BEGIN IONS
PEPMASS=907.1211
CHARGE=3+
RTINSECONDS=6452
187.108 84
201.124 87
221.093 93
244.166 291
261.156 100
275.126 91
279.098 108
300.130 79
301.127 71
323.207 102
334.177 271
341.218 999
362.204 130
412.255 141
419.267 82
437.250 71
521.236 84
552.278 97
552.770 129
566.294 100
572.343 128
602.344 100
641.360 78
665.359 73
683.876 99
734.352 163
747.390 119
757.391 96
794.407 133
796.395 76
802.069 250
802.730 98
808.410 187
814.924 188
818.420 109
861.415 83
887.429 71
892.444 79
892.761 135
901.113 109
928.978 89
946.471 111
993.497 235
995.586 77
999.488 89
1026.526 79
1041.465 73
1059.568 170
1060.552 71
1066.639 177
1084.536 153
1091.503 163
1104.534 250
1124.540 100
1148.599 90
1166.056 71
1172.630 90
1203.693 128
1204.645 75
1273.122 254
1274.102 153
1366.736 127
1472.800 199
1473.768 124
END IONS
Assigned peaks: 552.278 -> y4, 1104.534 -> y10, 552.770 -> y10++, 814.924 -> y15++, 928.978 -> y17++ +VE, 993.497 -> y18++ +E, 1124.540 -> y20++ +FD, 802.069 -> y21+++ +R, 201.124 -> b2 +VT, 734.352 -> b6, 1091.503 -> b9 +EVE, 808.410 -> b14++, 1084.536 -> b20++, 1166.056 -> b21++ +Y, 1273.122 -> b23++ +VD, 901.113 -> p-H2O+++
Hits:
- VTDRFDEVELSPARPPSAAEYVDR [highly likely]
Modifications: none | Calculated mass: 2718.3249 Da | Precursor mass error: +6.1 ppm | Matched intensity: 29% | Backbone bonds with an ion: 10 of 23 | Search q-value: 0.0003 | Order not fixed by the main ion series: V1-T2, F5-D6, V8-E9, L10-R14, P15-E20, V22-D23

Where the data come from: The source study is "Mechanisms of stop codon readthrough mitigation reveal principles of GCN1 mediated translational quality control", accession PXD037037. Species listed for the study: Caenorhabditis elegans and Homo sapiens. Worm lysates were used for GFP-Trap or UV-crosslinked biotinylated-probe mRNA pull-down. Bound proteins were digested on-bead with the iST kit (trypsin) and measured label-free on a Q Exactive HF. Digestion protease: trypsin. Mass spectrometer Q Exactive HF, fragmentation HCD.